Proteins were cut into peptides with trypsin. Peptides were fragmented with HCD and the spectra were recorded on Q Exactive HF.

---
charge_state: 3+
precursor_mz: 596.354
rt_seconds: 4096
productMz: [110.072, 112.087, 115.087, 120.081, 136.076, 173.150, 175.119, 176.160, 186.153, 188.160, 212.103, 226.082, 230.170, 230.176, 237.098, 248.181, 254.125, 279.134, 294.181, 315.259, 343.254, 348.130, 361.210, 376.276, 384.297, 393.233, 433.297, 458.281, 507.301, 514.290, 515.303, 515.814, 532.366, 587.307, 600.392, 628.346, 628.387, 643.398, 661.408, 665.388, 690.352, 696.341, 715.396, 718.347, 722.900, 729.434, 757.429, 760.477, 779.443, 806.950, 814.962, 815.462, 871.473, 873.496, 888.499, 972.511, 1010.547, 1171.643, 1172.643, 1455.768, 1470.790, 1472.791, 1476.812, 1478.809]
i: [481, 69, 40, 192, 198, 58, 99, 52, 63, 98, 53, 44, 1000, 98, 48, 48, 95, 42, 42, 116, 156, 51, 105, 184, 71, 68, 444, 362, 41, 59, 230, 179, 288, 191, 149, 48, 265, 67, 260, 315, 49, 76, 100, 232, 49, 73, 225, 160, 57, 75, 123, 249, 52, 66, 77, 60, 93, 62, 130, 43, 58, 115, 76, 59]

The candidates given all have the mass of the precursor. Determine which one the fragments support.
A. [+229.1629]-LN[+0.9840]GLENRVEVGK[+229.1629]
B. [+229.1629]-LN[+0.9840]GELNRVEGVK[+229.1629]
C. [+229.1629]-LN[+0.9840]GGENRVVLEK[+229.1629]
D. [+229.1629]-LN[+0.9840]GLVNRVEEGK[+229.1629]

Selected: A, [+229.1629]-LN[+0.9840]GLENRVEVGK[+229.1629].

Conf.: secure, 99%
Assigned peaks: 112.087 = immonium R-17, 230.170 = intact tag, 315.259 = a1, 343.254 = b1, 376.276 = y1, 433.297 = y2, 458.281 = b2, 507.301 = y7-17(2+), 514.290 = b7(2+), 515.303 = b3, 515.814 = y7(2+), 532.366 = y3, 600.392 = a4, 628.346 = b9(2+), 628.387 = b4, 643.398 = y4-18, 661.408 = y4, 665.388 = y10(2+), 722.900 = y11(2+), 729.434 = a5, 757.429 = b5, 760.477 = y5, 871.473 = b6, 1010.547 = b7-17